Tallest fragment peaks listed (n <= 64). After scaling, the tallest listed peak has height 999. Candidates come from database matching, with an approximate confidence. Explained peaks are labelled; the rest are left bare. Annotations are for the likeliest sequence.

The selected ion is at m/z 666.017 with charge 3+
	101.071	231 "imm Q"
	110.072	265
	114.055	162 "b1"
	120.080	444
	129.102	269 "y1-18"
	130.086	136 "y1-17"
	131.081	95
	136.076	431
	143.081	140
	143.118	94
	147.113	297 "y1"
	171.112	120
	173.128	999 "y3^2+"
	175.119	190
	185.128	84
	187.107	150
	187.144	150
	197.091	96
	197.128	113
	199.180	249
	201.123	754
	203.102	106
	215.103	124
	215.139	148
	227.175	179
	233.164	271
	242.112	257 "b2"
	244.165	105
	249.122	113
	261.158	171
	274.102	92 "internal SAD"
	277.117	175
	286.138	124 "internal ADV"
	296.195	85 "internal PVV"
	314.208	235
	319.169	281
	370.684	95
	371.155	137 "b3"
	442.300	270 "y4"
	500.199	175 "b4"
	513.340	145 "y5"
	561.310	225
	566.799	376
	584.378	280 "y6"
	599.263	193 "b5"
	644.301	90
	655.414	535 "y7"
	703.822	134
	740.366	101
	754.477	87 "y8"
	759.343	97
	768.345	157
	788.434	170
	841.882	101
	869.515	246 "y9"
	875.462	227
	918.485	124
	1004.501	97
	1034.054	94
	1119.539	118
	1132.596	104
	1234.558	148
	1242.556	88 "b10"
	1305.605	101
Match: [Acetyl]-AQEEVQK[GG]SADVAAAPVVK
Posterior probability: 0.99
PTMs: acetylation on the N-terminus and a diglycine remnant of ubiquitin on K7
Formula: C85H142N24O31
Theoretical neutral mass: 1995.0273 Da
Share of listed intensity explained: 38%
Backbone bonds with an ion: 13 of 17
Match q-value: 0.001
Observed mass: 1995.029 Da
Order not shown by the fragments: Q6-A9

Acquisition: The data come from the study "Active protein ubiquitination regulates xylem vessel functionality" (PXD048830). Biological source: Arabidopsis thaliana. The sample: material: seedling; treatment: dexamethasone (DEX); dose: 10 uM; time: 6 h; medium: Murashige and Skoog medium; extract: ubiquitin remnant (K-ε-GG) peptide immunoprecipitation. Proteolytic enzyme: trypsin. MS instrument: Q Exactive Plus | fragmentation: HCD.